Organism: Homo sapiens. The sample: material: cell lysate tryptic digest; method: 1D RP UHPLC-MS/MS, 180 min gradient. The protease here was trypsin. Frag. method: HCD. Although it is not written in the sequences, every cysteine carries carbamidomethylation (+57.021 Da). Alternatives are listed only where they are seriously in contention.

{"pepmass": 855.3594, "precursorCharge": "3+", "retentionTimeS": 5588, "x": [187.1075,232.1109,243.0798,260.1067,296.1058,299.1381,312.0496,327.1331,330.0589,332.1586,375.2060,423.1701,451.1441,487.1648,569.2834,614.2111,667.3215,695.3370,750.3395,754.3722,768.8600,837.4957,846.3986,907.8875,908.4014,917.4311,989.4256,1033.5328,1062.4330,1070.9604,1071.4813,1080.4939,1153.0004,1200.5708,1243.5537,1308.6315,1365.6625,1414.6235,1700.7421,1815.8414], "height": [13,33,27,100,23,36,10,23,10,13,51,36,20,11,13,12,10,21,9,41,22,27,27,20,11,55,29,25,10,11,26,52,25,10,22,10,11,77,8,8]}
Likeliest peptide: VCYYYDGDIGNYYYGQGHPMK selected as M+1
Match confidence: high, 90%
Molecular formula: C117H155N27O35S2; Calculated mass: 2562.0620 Da; Matched intensity: 63%; Backbone bonds with an ion: 11 of 20; Source protein: Histone deacetylase 2 (HDAC2, Q92769); Residues: 12-32; Observed mass: 2563.056 Da (M+1 peak)
Peak labels: {"y3": 375.2060, "y5": 569.2834, "y7": 754.3722, "y8": 917.4311, "y9": 1080.4939, "y10": 1243.5537, "y12": 1414.6235, "y16++": 907.8875, "y17++": 989.4256, "y18++": 1070.9604, "b2": 260.1067, "b3": 423.1701, "a2": 232.1109, "int. YY-CO": 299.1381, "int. YY": 327.1331, "int. YDGD": 451.1441, "int. CYY": 487.1648}